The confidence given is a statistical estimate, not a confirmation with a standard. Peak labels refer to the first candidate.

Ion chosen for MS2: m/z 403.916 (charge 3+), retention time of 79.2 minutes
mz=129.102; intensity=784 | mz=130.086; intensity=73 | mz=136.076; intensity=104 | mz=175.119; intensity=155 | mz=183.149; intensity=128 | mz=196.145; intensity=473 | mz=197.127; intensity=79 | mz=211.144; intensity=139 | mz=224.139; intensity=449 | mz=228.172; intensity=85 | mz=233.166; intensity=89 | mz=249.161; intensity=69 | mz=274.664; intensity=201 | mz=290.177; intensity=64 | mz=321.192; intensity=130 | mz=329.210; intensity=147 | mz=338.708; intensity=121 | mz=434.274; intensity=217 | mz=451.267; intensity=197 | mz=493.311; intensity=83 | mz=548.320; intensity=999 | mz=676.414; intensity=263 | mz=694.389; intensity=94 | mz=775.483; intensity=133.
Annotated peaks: y1 +R (175.119), y3 +YL (451.267), y4 +P (548.320), y4^2 (274.664), y5 +K (676.414), y5^2 (338.708), y6 +V (775.483), y8^2 +PL (493.311), y8^3 (329.210), a2 (197.127), int. LP-CO (183.149), int. LP (211.144), int. VK (228.172), Imm-Y (136.076)
ID: (pyro)-QLPLVKPYLR
Reliability: very high, 99%
Alternatives: none close
Matched intensity: 54%; Backbone bonds with an ion: 6 of 9

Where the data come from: Sample species: Mus musculus. enzyme=trypsin. Acquired on Orbitrap Exploris 480 with HCD.